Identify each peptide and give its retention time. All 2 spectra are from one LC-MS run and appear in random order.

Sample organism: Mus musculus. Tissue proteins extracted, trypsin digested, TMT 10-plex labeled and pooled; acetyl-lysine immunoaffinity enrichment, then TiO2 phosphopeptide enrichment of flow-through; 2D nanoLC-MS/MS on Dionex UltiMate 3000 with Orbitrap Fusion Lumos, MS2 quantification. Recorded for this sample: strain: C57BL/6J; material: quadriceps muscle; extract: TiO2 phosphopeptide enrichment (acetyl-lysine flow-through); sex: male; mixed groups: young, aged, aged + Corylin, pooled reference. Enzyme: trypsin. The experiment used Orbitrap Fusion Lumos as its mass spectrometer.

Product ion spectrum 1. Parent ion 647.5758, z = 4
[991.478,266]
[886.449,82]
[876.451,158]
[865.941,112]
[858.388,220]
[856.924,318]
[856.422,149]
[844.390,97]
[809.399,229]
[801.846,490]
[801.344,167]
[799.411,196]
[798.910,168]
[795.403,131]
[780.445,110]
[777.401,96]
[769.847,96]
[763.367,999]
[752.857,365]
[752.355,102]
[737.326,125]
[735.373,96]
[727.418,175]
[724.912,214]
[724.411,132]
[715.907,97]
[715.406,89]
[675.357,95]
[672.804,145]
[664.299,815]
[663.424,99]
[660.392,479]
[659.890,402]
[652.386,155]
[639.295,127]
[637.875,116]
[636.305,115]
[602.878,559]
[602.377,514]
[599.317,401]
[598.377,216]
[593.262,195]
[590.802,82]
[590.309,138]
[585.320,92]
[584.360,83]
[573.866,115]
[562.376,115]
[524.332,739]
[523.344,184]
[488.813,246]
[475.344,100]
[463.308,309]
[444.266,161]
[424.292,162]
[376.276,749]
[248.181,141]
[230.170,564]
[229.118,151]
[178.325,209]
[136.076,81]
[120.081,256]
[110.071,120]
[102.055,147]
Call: [+229.1629]-VDC[+45.9877]AVLDC[+45.9877]EDGVAENK[+229.1629]K[+229.1629] (confidence 99%)
Peak labels: b5+ = 763.367, b4+ = 664.299, y1+ = 376.276, y5++ = 524.332, cleaved tag = 230.170, y7++ iso1 = 602.878, y7++ = 602.377, y8++ iso1 = 660.392, y8++ = 659.890, b7+ = 991.478, y4++ = 488.813, y9++ iso1 = 724.912, y10++ iso1 = 799.411, b3+ = 593.262, y10++ = 798.910, y3++ = 424.292, b2+ = 444.266, b6+ = 876.451, int. LD = 229.118, y11++ = 856.422, immonium E = 102.055, y9++ = 724.411, y6++ = 573.866, a4+ = 636.305, y9-H2O++ iso1 = 715.907, a5+ = 735.373, y9-H2O++ = 715.406
RT (min): 70.2

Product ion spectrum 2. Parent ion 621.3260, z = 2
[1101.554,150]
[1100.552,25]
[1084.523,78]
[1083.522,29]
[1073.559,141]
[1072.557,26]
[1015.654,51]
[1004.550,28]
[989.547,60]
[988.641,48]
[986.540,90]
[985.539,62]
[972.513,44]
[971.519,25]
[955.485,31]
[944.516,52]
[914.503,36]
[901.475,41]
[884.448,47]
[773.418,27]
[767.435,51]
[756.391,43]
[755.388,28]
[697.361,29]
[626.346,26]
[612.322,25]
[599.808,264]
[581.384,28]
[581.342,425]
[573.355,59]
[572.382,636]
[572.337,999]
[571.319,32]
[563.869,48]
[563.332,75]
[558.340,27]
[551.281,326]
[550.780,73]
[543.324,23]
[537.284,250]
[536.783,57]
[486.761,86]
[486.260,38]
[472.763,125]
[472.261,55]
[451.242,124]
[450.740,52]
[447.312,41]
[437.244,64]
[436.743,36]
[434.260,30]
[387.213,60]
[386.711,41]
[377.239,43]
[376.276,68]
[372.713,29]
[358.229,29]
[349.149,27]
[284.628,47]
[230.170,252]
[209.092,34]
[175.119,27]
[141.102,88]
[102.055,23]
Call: [+229.1629]-FGHGS[+79.9663]AK[+229.1629] (confidence 95%)
Peak labels: precursor-H3PO4++ = 572.337, cleaved tag = 230.170, y1+ = 376.276, y4-H3PO4+ = 573.355, y6-H3PO4+ = 767.435, b1+ = 377.239, y2+ = 447.312, b3+ = 571.319, b2+ = 434.260, b5-H3PO4+ = 697.361, precursor-H2O++ = 612.322, a3+ = 543.324
RT (min): 25.0